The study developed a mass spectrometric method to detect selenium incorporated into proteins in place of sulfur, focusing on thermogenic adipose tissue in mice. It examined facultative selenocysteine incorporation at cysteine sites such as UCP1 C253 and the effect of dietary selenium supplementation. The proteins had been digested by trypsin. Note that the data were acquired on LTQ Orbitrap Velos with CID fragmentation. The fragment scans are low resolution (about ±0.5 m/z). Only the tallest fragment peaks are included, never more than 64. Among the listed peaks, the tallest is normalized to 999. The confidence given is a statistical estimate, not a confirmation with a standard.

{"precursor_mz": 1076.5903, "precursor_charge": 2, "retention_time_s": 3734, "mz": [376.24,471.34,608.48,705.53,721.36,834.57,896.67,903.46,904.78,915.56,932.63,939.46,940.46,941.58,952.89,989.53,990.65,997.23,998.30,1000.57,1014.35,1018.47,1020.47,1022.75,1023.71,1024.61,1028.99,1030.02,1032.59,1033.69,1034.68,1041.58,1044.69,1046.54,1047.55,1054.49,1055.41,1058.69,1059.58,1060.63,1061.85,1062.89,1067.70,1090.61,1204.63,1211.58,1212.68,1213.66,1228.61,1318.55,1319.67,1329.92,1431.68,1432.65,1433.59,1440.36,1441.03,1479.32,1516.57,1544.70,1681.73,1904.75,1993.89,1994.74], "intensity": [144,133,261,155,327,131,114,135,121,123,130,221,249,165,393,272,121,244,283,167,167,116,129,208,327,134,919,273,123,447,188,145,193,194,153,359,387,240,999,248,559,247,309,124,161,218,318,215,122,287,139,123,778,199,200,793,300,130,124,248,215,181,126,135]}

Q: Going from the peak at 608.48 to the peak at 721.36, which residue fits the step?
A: Gap 112.88: leucine or isoleucine (L/I), residue mass 113.08.

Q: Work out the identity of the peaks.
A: 376.24 y1, 705.53 y3, 932.63 y5, 989.53 y6, 1090.61 y7, 1318.55 y8, 1431.68 y9, 1544.70 y10, 1681.73 y11, 471.34 b2, 608.48 b3, 721.36 b4, 834.57 b5, 915.56 y5-NH3, 896.67 y12-H2O(2+), 1044.69 b6-H2O, 1067.70 p-H2O(2+), 990.65 y6 iso1, 1319.67 y8 iso1, 1432.65 y9 iso1

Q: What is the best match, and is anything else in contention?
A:
* (tmt)-IQHILC(nem)TGNLC(nem)TK(tmt) | 0.99

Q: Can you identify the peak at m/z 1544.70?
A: The ion observed at m/z 1544.70 is y10. It represents the last 10 residues (ILCTGNLCTK), charge 1+.

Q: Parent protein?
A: Vacuolar protein sorting-associated protein 29 (Vps29, Q9QZ88), residues 31 to 43.

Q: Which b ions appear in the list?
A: b2, b3, b4 and b5.

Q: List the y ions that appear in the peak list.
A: y1, y3, y5, y6, y7, y8, y9, y10 and y11.